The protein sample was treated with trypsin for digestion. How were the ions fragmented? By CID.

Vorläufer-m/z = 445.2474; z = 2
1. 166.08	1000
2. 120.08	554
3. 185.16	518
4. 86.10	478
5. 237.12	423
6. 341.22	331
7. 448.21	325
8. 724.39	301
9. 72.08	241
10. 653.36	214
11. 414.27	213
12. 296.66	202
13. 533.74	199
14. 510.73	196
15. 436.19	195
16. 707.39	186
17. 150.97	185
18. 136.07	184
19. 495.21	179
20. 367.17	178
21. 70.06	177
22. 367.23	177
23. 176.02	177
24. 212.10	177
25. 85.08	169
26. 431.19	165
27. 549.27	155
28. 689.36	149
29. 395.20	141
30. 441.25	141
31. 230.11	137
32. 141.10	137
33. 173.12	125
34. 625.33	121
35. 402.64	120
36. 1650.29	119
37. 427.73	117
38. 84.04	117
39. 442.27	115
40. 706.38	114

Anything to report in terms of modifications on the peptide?
No.

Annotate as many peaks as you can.
166.08: y1
237.12: y2
448.21: y4
549.27: y5
341.22: b3
442.27: b4
653.36: b6
724.39: b7
431.19: y4-NH3
706.38: b7-H2O
185.16: a2
414.27: a4
212.10: internal PN
70.06: imm(P)
72.08: imm(V)
84.04: imm(Q-NH3)
86.10: imm(L/I)
120.08: imm(F)

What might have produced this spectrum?
1. VIQTPNAF (prob. 90%)

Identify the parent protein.
Dipeptide/oligopeptide/nickel ABC transporter periplasmic substrate-binding protein (C439_05115, M0J317), residues 506 to 513; it is shared, with other genes numbering 1.

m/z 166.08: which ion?
m/z 166.08: y1, the last residue (F), charge 1+.